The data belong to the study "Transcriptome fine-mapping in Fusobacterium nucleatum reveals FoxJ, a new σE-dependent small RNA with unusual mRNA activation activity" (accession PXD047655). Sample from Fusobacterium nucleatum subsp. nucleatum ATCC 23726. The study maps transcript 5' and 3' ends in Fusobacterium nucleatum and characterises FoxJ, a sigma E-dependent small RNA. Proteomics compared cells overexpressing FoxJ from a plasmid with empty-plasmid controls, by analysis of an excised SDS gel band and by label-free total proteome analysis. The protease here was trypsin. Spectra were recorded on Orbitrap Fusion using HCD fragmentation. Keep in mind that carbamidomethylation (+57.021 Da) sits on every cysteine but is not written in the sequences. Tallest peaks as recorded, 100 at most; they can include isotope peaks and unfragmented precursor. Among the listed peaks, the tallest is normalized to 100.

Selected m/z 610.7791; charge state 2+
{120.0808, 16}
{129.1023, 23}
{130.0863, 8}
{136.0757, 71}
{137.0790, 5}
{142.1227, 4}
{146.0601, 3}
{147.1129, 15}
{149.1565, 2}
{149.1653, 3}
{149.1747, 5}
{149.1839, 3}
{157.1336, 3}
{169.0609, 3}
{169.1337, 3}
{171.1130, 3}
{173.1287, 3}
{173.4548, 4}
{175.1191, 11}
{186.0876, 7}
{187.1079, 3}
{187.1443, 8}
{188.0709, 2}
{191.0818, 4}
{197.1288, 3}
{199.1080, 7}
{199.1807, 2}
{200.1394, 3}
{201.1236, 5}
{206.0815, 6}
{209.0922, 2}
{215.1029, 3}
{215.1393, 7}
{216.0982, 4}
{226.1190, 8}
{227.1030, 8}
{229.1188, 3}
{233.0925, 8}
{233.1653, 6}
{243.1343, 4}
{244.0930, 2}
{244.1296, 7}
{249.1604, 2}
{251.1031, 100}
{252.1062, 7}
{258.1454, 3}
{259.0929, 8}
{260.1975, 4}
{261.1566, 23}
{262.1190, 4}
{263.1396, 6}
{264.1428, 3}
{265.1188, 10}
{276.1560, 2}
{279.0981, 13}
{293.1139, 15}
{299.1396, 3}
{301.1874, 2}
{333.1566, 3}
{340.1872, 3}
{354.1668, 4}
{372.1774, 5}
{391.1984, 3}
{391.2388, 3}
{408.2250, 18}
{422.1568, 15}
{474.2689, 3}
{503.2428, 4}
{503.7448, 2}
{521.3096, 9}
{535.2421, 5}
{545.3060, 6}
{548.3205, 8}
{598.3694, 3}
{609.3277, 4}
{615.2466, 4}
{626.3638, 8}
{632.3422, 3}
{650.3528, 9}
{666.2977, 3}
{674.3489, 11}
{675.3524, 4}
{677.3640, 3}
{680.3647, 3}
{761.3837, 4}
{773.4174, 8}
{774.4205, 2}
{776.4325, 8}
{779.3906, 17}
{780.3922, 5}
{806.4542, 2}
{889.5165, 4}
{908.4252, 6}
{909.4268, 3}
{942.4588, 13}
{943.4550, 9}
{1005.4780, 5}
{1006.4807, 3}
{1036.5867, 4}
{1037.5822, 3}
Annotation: y1 +K 147.1129 | y2 +N 261.1566 | y3 +F 408.2250 | y4 +L 521.3096 | y5 +E 650.3528 | y6 +E 779.3906 | y7 +Y 942.4588 | b2 +DY 279.0981 | y1-H2O 129.1023 | y1-NH3 130.0863 | y2-NH3 244.1296 | y3-NH3 391.1984 | y5-H2O 632.3422 | y6-H2O 761.3837 | a2 251.1031 | internal-EL-CO 215.1393 | internal-EL 243.1343 | internal-EE 259.0929 | internal-FN 262.1190 | internal-YE-CO 265.1188 | internal-YE 293.1139 | internal-EEL-H2O 354.1668 | internal-EEL 372.1774 | internal-YEE 422.1568 | internal-YEEL 535.2421 | immonium F 120.0808 | immonium Y 136.0757 | immonium Y+i 137.0790 | a2+i 252.1062 | y6+i 780.3922 | y7+i 943.4550
Candidate sequences: {"DYYEELFNK": 0.99}
PTMs: none | Molecular formula: C57H77N11O19 | Precursor mass error: +3.2 ppm | Bonds covered: 7 of 8 | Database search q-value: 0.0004 | Neutral mass: 1219.544 Da | Order taken from the database: D1-Y2